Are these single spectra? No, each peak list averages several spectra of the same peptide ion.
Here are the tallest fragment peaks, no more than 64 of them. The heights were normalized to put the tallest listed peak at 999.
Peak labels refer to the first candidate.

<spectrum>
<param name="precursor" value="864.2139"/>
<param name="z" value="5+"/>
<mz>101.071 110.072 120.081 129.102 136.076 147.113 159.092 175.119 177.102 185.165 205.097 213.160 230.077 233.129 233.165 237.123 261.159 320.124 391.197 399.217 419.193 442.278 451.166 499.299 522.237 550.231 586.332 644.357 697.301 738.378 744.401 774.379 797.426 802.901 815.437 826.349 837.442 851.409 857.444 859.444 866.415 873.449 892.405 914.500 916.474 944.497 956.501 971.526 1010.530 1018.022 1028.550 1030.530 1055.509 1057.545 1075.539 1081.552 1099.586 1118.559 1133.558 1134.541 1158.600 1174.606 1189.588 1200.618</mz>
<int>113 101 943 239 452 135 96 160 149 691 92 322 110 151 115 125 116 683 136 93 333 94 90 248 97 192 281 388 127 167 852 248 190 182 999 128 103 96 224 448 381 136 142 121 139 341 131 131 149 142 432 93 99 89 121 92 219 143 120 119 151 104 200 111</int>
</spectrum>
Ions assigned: 175.119 = y1 +R | 442.278 = y4 +LGP | 499.299 = y5 +G | 586.332 = y6 +S | 744.401 = y8 +TG | 815.437 = y9 +A | 914.500 = y10 +V | 971.526 = y11 +G | 1028.550 = y12 +G | 1099.586 = y13 +A | 320.124 = b3 +GDF | 419.193 = b4 +V | 550.231 = b5 +M | 697.301 = b6 +F | 826.349 = b7 +E | 797.426 = y9-H2O | 399.217 = y9-H2O²⁺ | 1010.530 = y12-H2O | 391.197 = a4 | 522.237 = a5 | 101.071 = Imm-Q | 110.072 = Imm-H | 120.081 = Imm-F | 136.076 = Imm-Y
Peptide: GDFVMFEGAQGTLLDIDHGTYPYVTSSNTTAGGVATGSGLGPR, 90%
Theoretical neutral mass: 4316.0332 Da
Explained intensity: 50%
From protein: Adenylosuccinate synthetase (purA, P0A7D4)

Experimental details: Organism(s): Escherichia coli. Ion dissociation was performed by HCD.